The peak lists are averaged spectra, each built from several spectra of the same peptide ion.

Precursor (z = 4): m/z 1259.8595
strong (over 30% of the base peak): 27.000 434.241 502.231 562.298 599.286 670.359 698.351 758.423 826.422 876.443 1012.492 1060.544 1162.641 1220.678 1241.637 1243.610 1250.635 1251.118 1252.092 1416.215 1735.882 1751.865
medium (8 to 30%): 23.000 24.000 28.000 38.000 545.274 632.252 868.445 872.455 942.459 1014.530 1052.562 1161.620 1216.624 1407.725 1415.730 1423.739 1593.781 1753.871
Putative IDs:
* AAPAASFPVM[Oxidation]QQAYAAPMMQQPAQSNAAAPATVPSM[Oxidation]EAPAAAEISGHIVR - 25%
* AAPAASFPVMQQAYAAPM[Oxidation]MQQPAQSNAAAPATVPSM[Oxidation]EAPAAAEISGHIVR - 15%
* AAPAASFPVMQQAYAAPMM[Oxidation]QQPAQSNAAAPATVPSM[Oxidation]EAPAAAEISGHIVR - 15%
These differ only in where the modification sits.
Fragment matches, taking the likeliest candidate:
1220.678 → y12
562.298 → y11++
1751.865 → y17
876.443 → y17++
1416.215 → y29++ iso1
1060.544 → y21++
1052.562 → y10
1415.730 → y29++

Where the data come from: Taxon: Escherichia coli. The experiment used HCD for fragmentation.